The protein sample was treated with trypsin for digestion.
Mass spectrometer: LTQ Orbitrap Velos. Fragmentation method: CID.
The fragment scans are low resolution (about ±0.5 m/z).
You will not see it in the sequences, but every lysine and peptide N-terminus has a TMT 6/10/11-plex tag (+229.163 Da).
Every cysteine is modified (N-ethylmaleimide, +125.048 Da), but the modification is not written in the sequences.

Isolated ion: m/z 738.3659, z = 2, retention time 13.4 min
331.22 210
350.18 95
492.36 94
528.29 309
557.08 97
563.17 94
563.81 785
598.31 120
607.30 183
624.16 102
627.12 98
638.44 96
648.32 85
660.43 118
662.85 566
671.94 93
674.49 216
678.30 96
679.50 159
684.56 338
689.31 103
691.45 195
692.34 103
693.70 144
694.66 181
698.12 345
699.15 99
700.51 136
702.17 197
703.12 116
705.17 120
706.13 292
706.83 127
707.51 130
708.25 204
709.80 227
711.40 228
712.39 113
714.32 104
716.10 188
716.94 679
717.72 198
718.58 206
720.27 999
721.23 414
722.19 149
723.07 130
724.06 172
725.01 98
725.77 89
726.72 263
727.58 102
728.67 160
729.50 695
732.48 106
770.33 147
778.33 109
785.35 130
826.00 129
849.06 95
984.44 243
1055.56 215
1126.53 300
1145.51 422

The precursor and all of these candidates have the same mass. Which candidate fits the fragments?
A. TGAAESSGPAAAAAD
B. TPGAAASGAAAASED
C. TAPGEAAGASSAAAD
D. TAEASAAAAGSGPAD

Final answer: B, TPGAAASGAAAASED.

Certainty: very strong
Fragment matches: y3 = 350.18, y5 = 492.36, y6 = 563.17, y8 = 691.45, y9 = 778.33, y14 = 1145.51, b1 = 331.22, b6 = 698.12, b7 = 785.35, b10 = 984.44, b11 = 1055.56, b12 = 1126.53, a4 = 528.29, precursor-H2O 2+ = 729.50, y8 iso1 = 692.34, b6 iso1 = 699.15